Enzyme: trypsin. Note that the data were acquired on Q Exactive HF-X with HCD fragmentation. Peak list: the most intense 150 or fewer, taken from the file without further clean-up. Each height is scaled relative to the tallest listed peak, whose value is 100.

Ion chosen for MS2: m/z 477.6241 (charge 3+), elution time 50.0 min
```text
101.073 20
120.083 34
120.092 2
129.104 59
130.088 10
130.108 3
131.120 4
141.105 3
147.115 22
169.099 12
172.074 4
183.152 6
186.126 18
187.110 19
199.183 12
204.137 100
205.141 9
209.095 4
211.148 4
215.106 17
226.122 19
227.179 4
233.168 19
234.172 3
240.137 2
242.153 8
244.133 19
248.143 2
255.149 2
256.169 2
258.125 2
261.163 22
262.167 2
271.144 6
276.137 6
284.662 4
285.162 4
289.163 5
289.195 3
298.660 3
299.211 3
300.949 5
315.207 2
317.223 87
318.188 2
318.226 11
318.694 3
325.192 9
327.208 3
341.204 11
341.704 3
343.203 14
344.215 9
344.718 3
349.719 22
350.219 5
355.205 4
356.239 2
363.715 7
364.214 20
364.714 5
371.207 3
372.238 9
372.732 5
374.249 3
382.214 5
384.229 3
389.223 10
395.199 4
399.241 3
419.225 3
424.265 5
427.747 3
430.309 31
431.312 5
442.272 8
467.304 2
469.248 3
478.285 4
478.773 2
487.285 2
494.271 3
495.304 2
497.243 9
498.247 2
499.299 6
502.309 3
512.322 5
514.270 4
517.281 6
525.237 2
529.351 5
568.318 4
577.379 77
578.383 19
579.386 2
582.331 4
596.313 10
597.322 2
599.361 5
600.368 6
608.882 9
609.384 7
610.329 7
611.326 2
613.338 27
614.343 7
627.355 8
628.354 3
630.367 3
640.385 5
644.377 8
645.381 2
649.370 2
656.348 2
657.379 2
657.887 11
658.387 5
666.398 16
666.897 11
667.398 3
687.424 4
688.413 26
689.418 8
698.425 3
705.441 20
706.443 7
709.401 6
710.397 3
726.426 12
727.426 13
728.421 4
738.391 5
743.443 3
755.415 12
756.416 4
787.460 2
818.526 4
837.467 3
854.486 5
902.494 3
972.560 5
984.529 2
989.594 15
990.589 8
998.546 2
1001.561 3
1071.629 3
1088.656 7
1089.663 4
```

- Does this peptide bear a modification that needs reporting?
  No modification to report.

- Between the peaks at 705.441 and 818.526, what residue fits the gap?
  The spacing of 113.085 matches leucine or isoleucine (L/I), whose residue mass is 113.084.

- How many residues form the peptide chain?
  13 residues in total.

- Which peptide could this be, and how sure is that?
  VDKVGNLQFIIGK (confidence 99%)

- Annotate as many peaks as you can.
  imm. Q 101.073 | imm. F 120.083 | y1-18 129.104 | y1-17 130.088 | y1-18 iso1 130.108 | y1 147.115 | int. GN 172.074 | y2-18 186.126 | a2 187.110 | int. II-28 199.183 | y2 204.137 | y2 iso1 205.141 | b2 215.106 | int. II 227.179 | int. FI-28 233.168 | int. FI-28 iso1 234.172 | int. LQ 242.153 | int. DK 244.133 | int. QF-28 248.143 | int. FI 261.163 | int. FI iso1 262.167 | int. VGN 271.144 | int. QF 276.137 | int. GNL 285.162 | y5^2 289.195 | b6-17^2 298.660 | y3-18 299.211 | a3 315.207 | y3 317.223 | y3 iso1 318.226 | b3-18 325.192 | b3 343.203 | b7-17^2 355.205 | b7^2 363.715 | int. FII 374.249 | int. VGNL 384.229 | int. LQF 389.223 | int. KVGN 399.241 | b4-18 424.265 | b8^2 427.747 | y4 430.309 | y4 iso1 431.312 | b4 442.272 | y9^2 495.304 | b5 499.299 | int. LQFI 502.309 | y5 577.379 | y5 iso1 578.383 | y5 iso2 579.386 | b6-17 596.313 | y11-17^2 600.368 | y11^2 608.882 | y11^2 iso1 609.384 | b6 613.338 | b6 iso1 614.343 | y12-17^2 657.887 | y12-17^2 iso1 658.387 | y12^2 666.398 | y12^2 iso1 666.897 | y12^2 iso2 667.398 | y6-17 688.413 | y6-17 iso1 689.418 | a7 698.425 | y6 705.441 | y6 iso1 706.443 | b7-17 709.401 | b7 726.426 | y7 818.526 | b8 854.486 | y9-17 972.560 | b9-17 984.529 | y9 989.594 | y9 iso1 990.589 | b9 1001.561 | y10-17 1071.629 | y10 1088.656 | y10 iso1 1089.663

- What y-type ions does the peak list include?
  y1, y2, y3, y4, y5, y6, y7, y9, y10, y11 and y12.

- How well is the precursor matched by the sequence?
  Referenced to the computed m/z of 477.6170, the error is +14.8 ppm.

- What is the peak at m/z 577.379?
  m/z: 577.379 | Ion: y5 | Description: the last 5 residues (FIIGK), charge 1+

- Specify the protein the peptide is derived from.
  Large ribosomal subunit protein uL1 (rplA, A0A1D2KCY2, Brochothrix thermosphacta), residues 165 to 177.